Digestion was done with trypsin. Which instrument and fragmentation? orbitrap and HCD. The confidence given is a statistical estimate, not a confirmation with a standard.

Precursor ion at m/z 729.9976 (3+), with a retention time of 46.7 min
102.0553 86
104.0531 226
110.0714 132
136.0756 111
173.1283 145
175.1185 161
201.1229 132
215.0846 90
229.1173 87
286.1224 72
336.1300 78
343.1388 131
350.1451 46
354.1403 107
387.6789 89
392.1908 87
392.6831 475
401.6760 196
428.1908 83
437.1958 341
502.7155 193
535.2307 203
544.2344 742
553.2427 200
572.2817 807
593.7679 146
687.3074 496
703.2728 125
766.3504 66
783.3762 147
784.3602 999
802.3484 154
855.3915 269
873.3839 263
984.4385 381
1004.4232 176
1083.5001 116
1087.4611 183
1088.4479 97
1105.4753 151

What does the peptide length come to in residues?
Length: 19 residues.

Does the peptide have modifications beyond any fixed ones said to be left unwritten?
Yes, it bears deamidation on N15.

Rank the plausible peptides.
ESHPHDVAMTVEAPN[Deamidated]YYAR (near certain, 99%)

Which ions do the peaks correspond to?
y1	175.1185
y4	572.2817
y5	687.3074
y6	784.3602
y6 2+	392.6831
y7	855.3915
y8	984.4385
y9	1083.5001
b3	354.1403
b6	703.2728
b7	802.3484
b7 2+	401.6760
b8	873.3839
b8 2+	437.1958
b9	1004.4232
b9 2+	502.7155
b10	1105.4753
b10 2+	553.2427
y3-NH3	392.1908
b3-H2O	336.1300
b6-H2O 2+	343.1388
b8-H2O 2+	428.1908
b10-H2O	1087.4611
b10-H2O 2+	544.2344
b11-H2O 2+	593.7679
a1	102.0553
int. TV-CO	173.1283
int. TV	201.1229
int. VE	229.1173
int. PHD	350.1451
imm. M	104.0531
imm. H	110.0714
imm. Y	136.0756

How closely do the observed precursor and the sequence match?
We calculate m/z 729.9970, so the error is +0.8 ppm.